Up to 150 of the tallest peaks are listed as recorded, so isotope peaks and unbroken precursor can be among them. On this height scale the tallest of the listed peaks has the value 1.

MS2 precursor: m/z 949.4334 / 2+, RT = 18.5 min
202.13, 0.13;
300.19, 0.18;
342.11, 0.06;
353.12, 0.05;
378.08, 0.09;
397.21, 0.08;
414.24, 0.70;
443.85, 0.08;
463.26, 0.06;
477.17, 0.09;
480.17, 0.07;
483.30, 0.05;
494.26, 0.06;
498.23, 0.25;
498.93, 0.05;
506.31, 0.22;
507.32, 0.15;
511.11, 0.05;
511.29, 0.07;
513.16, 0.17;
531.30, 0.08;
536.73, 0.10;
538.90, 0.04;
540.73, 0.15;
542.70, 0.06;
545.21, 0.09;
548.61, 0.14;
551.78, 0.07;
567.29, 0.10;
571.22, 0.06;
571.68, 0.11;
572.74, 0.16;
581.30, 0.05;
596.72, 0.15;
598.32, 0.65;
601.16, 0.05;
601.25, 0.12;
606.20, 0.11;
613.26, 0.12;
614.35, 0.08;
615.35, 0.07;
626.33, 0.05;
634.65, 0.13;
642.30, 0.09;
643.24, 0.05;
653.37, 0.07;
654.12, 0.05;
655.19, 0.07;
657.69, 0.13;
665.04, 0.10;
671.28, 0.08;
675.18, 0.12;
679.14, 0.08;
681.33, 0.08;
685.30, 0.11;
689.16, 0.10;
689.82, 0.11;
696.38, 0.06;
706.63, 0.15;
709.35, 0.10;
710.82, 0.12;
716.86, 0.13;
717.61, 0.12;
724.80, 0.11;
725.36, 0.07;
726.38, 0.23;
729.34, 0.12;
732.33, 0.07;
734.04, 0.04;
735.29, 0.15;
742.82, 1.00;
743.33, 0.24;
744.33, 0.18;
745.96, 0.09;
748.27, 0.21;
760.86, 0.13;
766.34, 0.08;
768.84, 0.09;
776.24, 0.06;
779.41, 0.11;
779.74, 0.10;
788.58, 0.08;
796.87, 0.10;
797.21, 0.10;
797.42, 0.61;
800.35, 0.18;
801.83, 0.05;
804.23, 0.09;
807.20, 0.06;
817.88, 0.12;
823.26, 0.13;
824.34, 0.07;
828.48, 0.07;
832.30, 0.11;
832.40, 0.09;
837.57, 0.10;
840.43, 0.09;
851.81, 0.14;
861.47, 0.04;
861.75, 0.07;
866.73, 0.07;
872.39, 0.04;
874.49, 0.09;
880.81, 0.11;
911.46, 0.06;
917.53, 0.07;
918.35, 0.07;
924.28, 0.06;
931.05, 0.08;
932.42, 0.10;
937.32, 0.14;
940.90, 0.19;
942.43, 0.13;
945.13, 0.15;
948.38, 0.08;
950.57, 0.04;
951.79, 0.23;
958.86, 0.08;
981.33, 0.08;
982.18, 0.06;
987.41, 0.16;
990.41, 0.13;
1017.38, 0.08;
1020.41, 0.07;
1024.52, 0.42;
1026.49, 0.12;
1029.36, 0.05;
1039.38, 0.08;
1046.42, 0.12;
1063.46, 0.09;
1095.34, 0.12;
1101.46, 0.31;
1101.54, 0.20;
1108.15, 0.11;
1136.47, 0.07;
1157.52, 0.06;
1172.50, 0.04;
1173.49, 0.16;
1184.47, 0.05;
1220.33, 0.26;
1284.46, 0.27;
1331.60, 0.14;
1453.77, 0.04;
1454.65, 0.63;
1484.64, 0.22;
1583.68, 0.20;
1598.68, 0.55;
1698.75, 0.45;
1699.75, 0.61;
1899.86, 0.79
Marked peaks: y13++ = 742.82 | b4 = 414.24 | b6 = 598.32 | b8 = 797.42 | y14 = 1598.68 | y9 = 1101.46 | y13++ 13C = 743.33 | b7 = 726.38 | y13 = 1484.64 | b3 = 300.19 | y8 = 987.41 | b13 = 1331.60 | b10 = 1026.49 | y13-CH4SO++ = 710.82 | y12-H2O++ = 685.30 | b8-H2O = 779.41 | b7-NH3 = 709.35 | y4 = 567.29 | b4-NH3 = 397.21 | b5 = 511.29 | y6 = 725.36 | b9 = 911.46 | b5-NH3 = 494.26 | a5 = 483.30 | b6-NH3 = 581.30 | y10 = 1172.50 | y7 = 872.39
ID: TVVNPSQANDM[+15.9949]SAYQEK
Probability: 0.99
Theoretical neutral mass: 1896.8524 Da
Error: -0.1 ppm
Intensity explained: 29%
Bonds covered: 10 of 16
Species: Flavobacterium johnsoniae

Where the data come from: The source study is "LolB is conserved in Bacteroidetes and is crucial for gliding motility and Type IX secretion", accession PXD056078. Sample source (organism): Flavobacterium johnsoniae. Digestion: trypsin. The instrument used was timsTOF Pro.